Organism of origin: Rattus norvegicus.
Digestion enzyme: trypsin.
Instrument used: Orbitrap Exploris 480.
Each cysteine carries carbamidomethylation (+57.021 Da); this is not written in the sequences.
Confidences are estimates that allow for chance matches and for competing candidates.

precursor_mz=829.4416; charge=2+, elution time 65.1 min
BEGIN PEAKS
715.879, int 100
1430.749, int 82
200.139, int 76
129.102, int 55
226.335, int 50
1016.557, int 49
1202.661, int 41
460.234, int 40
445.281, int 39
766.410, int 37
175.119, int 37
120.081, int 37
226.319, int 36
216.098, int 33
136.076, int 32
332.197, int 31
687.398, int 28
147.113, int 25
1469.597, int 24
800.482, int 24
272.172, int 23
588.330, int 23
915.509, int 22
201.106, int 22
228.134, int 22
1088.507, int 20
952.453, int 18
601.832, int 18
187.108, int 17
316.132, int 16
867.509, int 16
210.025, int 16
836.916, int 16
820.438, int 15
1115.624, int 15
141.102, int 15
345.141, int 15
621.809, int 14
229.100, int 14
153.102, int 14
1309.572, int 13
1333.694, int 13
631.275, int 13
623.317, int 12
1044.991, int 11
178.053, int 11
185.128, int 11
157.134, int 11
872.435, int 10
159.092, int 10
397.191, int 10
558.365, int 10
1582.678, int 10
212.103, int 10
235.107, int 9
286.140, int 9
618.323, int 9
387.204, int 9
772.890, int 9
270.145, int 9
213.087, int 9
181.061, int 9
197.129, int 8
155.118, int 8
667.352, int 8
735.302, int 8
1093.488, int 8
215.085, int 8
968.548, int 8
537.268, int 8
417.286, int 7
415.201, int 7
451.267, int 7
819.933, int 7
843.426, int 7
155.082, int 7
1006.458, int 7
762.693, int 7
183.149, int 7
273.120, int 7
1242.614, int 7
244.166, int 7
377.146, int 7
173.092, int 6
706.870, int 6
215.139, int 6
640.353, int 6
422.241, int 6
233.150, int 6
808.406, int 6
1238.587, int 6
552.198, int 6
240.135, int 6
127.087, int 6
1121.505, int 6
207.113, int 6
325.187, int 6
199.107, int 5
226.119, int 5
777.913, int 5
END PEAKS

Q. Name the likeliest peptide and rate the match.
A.
- NIPMSVTDIVKPGMR	confident, 99%

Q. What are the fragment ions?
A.
175.12,y1
200.14,a2
228.13,b2
316.13,int(PMS)
325.19,b3
415.20,int(PMSV)
460.23,y4
588.33,y5
601.83,y11²⁺
631.28,int(PMSVTD)
667.35,y12²⁺
687.40,y6
706.87,y13-H2O²⁺
715.88,y13²⁺
800.48,y7
820.44,parent-H2O²⁺
915.51,y8
1016.56,y9
1115.62,y10
1202.66,y11
1333.69,y12
1430.75,y13

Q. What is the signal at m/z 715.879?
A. At m/z 715.879: y13²⁺, corresponding to the last 13 residues (PMSVTDIVKPGMR), charge 2+.

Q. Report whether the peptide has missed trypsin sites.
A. The peptide contains none.

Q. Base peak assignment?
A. The peak at m/z 715.879 belongs to y13²⁺, i.e. the last 13 residues (PMSVTDIVKPGMR), charge 2+.